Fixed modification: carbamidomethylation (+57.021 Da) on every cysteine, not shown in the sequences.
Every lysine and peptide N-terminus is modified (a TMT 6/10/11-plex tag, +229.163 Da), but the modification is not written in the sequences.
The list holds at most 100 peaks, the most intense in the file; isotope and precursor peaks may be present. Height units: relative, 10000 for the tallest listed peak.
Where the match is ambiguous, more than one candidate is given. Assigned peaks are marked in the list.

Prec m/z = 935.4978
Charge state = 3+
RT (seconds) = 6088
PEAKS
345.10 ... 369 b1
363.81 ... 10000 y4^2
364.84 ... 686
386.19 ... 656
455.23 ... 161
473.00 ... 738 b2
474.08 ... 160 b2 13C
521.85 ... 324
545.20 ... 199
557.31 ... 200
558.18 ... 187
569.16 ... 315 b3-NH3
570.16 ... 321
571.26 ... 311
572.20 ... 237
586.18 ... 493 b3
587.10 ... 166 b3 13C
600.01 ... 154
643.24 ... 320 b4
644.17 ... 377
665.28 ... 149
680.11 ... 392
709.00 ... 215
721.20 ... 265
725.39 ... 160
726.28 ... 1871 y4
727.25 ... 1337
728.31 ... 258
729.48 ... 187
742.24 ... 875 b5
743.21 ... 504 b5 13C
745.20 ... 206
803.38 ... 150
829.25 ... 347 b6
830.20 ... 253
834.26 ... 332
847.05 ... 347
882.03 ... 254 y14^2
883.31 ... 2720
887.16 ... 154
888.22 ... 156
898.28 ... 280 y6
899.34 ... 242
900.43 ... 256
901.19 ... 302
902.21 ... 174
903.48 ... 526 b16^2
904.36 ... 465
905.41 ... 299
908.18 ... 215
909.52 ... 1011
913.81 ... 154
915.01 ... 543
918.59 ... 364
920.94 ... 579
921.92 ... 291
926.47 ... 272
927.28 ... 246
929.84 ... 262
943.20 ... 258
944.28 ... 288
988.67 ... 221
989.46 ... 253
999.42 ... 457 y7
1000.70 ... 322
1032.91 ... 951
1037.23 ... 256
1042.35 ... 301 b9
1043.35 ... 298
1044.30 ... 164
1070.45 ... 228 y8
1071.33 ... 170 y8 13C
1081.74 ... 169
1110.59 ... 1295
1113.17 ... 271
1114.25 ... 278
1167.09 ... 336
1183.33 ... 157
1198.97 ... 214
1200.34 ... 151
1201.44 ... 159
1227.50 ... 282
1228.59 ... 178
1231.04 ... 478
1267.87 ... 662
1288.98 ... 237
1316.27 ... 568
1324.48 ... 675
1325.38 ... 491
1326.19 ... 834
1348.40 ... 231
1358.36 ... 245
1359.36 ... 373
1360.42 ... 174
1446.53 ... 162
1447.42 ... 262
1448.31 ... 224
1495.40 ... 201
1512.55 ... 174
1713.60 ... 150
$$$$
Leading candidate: DQIGVSGGVASFVCQATGDPKPR (99%)
Mods: only the fixed ones; Monoisotopic mass: 2803.4693 Da; Explained intensity: 38%; Bonds covered: 11 of 22; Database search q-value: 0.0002; Protein's organism: Mus musculus; Measured neutral mass: 2803.472 Da

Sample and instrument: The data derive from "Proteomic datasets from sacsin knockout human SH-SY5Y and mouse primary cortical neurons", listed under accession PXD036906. Sample origin: Mus musculus. Cleavage enzyme: trypsin. These are CID spectra. Fragment tolerance: 0.5 m/z.